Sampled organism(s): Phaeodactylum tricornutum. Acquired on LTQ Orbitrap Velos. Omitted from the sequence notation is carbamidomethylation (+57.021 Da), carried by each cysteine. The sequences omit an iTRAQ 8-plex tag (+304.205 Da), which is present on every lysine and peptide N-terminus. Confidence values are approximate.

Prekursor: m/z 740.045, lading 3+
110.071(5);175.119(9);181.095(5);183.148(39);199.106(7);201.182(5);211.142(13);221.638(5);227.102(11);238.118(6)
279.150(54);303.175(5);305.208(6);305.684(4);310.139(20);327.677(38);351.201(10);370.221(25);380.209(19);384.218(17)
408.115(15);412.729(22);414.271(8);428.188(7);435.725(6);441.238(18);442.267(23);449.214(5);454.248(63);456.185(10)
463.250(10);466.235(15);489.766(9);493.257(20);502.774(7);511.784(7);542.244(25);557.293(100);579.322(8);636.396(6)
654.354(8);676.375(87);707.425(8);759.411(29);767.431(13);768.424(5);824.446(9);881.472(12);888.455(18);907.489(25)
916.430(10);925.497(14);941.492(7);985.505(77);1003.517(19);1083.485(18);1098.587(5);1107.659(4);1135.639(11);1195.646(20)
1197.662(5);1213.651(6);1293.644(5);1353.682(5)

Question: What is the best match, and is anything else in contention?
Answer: HDPIGTPLPET[Phospho]PIYQR, probability 99%

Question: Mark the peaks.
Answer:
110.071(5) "imm(H)";175.119(9) "y1";181.095(5) "internal TP-H2O";183.148(39) "internal PI-CO";199.106(7) "internal TP";201.182(5) "unassigned";211.142(13) "internal PI";221.638(5) "b1++";227.102(11) "internal PE";238.118(6) "unassigned"
279.150(54) "b2++";303.175(5) "y2";305.208(6) "tag ion";305.684(4) "unassigned";310.139(20) "unassigned";327.677(38) "b3++";351.201(10) "unassigned";370.221(25) "unassigned";380.209(19) "y6-H3PO4++";384.218(17) "b4++"
408.115(15) "internal PET[Phospho]";412.729(22) "b5++";414.271(8) "a1";428.188(7) "unassigned";435.725(6) "unassigned";441.238(18) "unassigned";442.267(23) "b1";449.214(5) "y3-NH3";454.248(63) "b6-H2O++";456.185(10) "unassigned"
463.250(10) "b6++";466.235(15) "y3";489.766(9) "unassigned";493.257(20) "y8-H3PO4++";502.774(7) "b7-H2O++";511.784(7) "b7++";542.244(25) "y8++";557.293(100) "b2";579.322(8) "y4";636.396(6) "unassigned"
654.354(8) "b3";676.375(87) "y5";707.425(8) "unassigned";759.411(29) "y6-H3PO4";767.431(13) "b4";768.424(5) "b4 M+1";824.446(9) "b5";881.472(12) "unassigned";888.455(18) "y7-H3PO4";907.489(25) "b6-H2O"
916.430(10) "unassigned";925.497(14) "b6";941.492(7) "unassigned";985.505(77) "y8-H3PO4";1003.517(19) "unassigned";1083.485(18) "y8";1098.587(5) "y9-H3PO4";1107.659(4) "unassigned";1135.639(11) "b8";1195.646(20) "y10-H3PO4"
1197.662(5) "unassigned";1213.651(6) "unassigned";1293.644(5) "unassigned";1353.682(5) "unassigned"

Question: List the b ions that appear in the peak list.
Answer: b1, b2, b3, b4, b5, b6, b7 and b8.

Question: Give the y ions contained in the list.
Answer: y1, y2, y3, y4, y5 and y8.

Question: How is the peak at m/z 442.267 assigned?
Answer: m/z 442.267 is due to b1, that is, the first residue (H), charge 1+.